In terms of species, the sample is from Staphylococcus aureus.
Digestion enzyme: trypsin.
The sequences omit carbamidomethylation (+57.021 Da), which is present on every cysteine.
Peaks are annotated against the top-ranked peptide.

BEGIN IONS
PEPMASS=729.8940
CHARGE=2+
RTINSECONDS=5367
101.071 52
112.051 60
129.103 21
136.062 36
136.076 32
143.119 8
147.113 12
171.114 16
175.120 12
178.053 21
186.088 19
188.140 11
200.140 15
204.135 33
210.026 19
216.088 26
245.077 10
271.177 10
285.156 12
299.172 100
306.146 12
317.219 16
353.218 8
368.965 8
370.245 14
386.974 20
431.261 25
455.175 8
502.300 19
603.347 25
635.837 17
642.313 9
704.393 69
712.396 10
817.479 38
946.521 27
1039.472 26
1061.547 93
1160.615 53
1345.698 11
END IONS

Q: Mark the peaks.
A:
- 147.113: y(1)+ +K
- 204.135: y(2)+ +G
- 317.219: y(3)+ +I
- 431.261: y(4)+ +N
- 502.300: y(5)+ +A
- 603.347: y(6)+ +T
- 704.393: y(7)+ +T
- 817.479: y(8)+ +I
- 946.521: y(9)+ +E
- 1061.547: y(10)+ +D
- 1160.615: y(11)+ +V
- 1345.698: y(13)+ +GQ
- 171.114: b(2)+ +LG
- 299.172: b(3)+ +Q
- 642.313: b(6)+ +VDE
- 129.103: y(1)-H2O+
- 635.837: y(12)-H2O++
- 143.119: a(2)+
- 271.177: a(3)+
- 186.088: int. GQ
- 245.077: int. DE
- 285.156: int. GQV
- 101.071: immonium Q

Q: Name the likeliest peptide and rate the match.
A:
- LGQVDEITTANIGK, probability 99%

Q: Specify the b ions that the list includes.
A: b2, b3 and b6.

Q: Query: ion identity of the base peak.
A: For m/z 299.172, the assignment is b(3)+: the first 3 residues (LGQ), charge 1+.